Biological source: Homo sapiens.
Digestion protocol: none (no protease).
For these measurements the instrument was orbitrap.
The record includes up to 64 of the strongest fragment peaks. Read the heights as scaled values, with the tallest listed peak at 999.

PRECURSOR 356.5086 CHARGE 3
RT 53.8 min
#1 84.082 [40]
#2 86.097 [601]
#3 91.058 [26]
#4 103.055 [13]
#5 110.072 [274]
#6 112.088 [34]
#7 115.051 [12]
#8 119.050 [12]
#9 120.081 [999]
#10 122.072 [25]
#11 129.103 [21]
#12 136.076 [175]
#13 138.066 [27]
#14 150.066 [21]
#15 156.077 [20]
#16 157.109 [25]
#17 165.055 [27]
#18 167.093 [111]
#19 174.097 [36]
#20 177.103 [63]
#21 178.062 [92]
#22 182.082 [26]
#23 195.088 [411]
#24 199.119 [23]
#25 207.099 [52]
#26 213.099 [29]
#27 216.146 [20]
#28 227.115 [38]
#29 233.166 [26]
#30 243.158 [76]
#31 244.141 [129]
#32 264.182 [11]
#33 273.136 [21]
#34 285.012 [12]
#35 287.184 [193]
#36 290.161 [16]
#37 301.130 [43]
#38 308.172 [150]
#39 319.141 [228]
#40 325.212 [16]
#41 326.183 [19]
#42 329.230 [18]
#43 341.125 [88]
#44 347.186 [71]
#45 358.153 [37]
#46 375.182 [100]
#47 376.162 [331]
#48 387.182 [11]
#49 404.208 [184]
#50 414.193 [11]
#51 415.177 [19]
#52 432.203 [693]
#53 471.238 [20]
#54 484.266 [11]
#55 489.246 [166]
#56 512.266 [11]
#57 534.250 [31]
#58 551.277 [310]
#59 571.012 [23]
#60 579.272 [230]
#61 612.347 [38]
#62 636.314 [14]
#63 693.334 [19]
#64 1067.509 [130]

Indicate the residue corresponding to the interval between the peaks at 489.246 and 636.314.
The gap amounts to 147.068; the matching residue is phenylalanine (F) at residue mass 147.068.

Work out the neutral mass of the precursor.
The neutral mass is 1066.504 Da, from (m/z − 1.00728) × 3.

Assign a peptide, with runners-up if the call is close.
RSMGFIGHY
Estimated confidence: 99%

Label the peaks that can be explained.
182.082 y1, 319.141 y2, 376.162 y3, 489.246 y4, 636.314 y5, 693.334 y6, 244.141 b2, 375.182 b3, 432.203 b4, 579.272 b5, 301.130 y2-H2O, 471.238 y4-H2O, 227.115 b2-NH3, 358.153 b3-NH3, 414.193 b4-H2O, 415.177 b4-NH3, 216.146 a2, 347.186 a3, 404.208 a4, 551.277 a5, 1067.509 precursor, 167.093 int GH-CO, 195.088 int GH, 308.172 int IGH, 86.097 immonium L/I, 110.072 immonium H, 112.088 immonium R-NH3, 120.081 immonium F, 136.076 immonium Y